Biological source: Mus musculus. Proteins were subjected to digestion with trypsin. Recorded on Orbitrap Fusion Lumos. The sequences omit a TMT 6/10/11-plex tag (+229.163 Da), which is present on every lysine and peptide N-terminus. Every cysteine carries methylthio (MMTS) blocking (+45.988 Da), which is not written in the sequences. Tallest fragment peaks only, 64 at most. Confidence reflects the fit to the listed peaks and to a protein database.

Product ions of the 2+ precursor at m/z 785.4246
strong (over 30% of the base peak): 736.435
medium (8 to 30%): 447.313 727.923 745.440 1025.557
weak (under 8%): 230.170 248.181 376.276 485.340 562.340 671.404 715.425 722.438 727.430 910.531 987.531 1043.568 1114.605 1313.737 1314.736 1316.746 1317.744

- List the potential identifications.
  VRGEVAS(+79.97)DAK
Est. probability: 0.99

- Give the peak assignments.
  parent-H3PO4++: 736.435
y2+: 447.313
b8-H3PO4+: 1025.557
cleaved tag: 230.170
y1+: 376.276
b4+: 671.404
b7-H3PO4+: 910.531
y8-H3PO4+: 987.531
b2+: 485.340
y3+: 562.340

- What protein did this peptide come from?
  Galectin-1 (Lgals1, P16045), residues 20 to 29.

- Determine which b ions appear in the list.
  b2 and b4.

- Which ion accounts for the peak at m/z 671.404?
  What appears at m/z 671.404 is b4+, namely the first 4 residues (VRGE), charge 1+.

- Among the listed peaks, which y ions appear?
  y1, y2 and y3.